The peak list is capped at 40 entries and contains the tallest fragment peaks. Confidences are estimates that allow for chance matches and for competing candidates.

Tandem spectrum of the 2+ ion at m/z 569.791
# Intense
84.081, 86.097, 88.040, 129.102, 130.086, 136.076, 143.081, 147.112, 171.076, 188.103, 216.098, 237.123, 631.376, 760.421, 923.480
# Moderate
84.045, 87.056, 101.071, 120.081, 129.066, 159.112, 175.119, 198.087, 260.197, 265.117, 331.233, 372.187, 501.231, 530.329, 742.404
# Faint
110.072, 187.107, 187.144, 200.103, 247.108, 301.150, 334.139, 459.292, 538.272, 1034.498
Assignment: NTYETAQAIK
Match confidence: firm, 99%
Elemental formula: C49H79N13O18
Calculated monoisotopic mass: 1137.5666 Da
Bonds covered: 8 of 9
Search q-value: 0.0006
Precursor neutral mass: 1137.567 Da
Peak assignments: 147.112 y1, 260.197 y2, 331.233 y3, 459.292 y4, 530.329 y5, 631.376 y6, 760.421 y7, 923.480 y8, 216.098 b2, 129.102 y1-H2O, 130.086 y1-NH3, 742.404 y7-H2O, 198.087 b2-H2O, 87.056 a1, 188.103 a2, 200.103 int. AQ, 237.123 int. TY-CO, 247.108 int. TY-H2O, 265.117 int. TY, 301.150 int. TAQ, 372.187 int. TAQA, 84.045 imm(E-H2O), 84.081 imm(K-NH3), 86.097 imm(L/I), 101.071 imm(Q), 136.076 imm(Y)

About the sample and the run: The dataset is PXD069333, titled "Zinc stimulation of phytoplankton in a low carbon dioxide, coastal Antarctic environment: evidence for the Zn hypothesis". The sample: organism: marine phytoplankton community (marine metagenome); material: seawater particulate biomass on GFF filter; setting: coastal Antarctic surface ocean, shipboard incubation. Proteolysis: trypsin. Tandem mass spectra were obtained on Orbitrap Fusion.